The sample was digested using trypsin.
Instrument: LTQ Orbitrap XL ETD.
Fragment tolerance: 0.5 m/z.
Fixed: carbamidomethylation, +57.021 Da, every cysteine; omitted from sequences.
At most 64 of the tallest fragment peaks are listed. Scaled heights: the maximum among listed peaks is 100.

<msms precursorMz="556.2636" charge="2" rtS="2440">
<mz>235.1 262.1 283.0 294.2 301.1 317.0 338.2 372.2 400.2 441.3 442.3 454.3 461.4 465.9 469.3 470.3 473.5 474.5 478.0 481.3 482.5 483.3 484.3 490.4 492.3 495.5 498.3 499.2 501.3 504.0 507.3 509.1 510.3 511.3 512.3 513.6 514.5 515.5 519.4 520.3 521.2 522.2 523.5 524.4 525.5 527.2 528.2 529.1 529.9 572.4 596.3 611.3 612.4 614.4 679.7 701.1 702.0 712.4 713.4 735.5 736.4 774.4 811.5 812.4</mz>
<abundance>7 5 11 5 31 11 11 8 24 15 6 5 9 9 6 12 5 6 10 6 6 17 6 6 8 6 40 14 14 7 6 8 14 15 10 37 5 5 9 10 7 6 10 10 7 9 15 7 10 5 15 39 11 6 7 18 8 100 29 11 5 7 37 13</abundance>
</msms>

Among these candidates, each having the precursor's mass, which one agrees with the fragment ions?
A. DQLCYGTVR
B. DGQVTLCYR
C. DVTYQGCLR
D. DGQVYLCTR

DGQVTLCYR, candidate B.

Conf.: near certain, 99%
Peaks accounted for: 712.4 [y_5], 498.3 [y_3], 611.3 [y_4], 811.5 [y_6], 301.1 [b_3], 713.4 [y_5 M+1], 400.2 [b_4], 483.3 [b_5-H2O], 596.3 [b_6-H2O], 499.2 [y_3 M+1], 501.3 [b_5], 812.4 [y_6 M+1], 470.3 [y_7++], 338.2 [y_2], 283.0 [b_3-H2O], 612.4 [y_4 M+1], 372.2 [a_4], 774.4 [b_7], 614.4 [b_6]